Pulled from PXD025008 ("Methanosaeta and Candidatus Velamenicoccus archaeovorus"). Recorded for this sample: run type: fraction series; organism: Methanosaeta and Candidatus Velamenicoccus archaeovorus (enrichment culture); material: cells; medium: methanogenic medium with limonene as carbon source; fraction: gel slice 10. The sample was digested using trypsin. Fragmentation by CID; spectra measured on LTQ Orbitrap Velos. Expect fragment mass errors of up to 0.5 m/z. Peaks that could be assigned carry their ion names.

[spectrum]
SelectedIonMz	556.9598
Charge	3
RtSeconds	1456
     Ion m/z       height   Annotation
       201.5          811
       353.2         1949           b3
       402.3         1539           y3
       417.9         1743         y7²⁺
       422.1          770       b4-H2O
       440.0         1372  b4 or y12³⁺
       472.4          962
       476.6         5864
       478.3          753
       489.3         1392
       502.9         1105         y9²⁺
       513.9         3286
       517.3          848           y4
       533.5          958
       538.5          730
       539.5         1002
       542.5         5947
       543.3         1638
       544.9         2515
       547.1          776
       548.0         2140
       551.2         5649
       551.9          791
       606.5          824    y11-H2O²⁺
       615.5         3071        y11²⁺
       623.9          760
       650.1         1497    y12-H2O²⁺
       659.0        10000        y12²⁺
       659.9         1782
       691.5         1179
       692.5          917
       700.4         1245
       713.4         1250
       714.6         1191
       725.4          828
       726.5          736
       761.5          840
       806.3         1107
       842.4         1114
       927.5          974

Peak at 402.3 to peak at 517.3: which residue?
The peaks are 115.0 apart, matching aspartate (D) with residue mass 115.0.

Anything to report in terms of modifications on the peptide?
Yes, the peptide bears cyclisation to pyroglutamate on the N-terminus.

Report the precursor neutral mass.
Neutral mass = 3 × (m/z − 1.00728) = 1667.858 Da.

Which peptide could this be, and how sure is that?
[Gln->pyro-Glu]-QIQSKPGLSTEDARR (almost certain, 99%)

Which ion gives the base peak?
What appears at m/z 659.0 is y12²⁺, namely the last 12 residues (SKPGLSTEDARR), charge 2+.

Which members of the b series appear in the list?
b3.

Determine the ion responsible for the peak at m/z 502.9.
What appears at m/z 502.9 is y9²⁺, namely the last 9 residues (GLSTEDARR), charge 2+.

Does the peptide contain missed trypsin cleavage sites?
Number missed: 1, directly after R14.